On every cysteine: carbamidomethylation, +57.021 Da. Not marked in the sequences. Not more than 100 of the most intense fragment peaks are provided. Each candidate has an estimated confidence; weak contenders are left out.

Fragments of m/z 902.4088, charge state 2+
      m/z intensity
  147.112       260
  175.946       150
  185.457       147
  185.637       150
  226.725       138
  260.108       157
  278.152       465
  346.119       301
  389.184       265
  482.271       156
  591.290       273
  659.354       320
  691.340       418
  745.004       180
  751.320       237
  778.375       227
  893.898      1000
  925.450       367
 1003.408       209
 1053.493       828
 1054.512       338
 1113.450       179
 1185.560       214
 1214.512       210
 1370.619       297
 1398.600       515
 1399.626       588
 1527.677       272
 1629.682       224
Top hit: RLEYESFQCGQQMK, confident
Matched intensity: 63%; Bond coverage: 8 of 13; Taxon: Homo sapiens; Precursor neutral mass: 1802.803 Da; Order not fixed by the main ion series: R1-E5, G10-Q11
Assigned peaks: 147.112 -> y1 | 278.152 -> y2 | 346.119 -> int QCG | 389.184 -> y3-NH3 | 591.290 -> y5 | 691.340 -> b5 | 751.320 -> y6 | 778.375 -> b6 | 893.898 -> prec-NH3++ | 925.450 -> b7 | 1053.493 -> b8 | 1370.619 -> a11 | 1398.600 -> b11 | 1629.682 -> y13-H2O

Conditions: Species sampled: Homo sapiens. Sample conditions: material: retinal pigment epithelium, organelle-enriched fraction; clinical group: no AMD (Minnesota Grading System stage 1). Protein digestion was performed with trypsin. Data acquired on Orbitrap Fusion Lumos.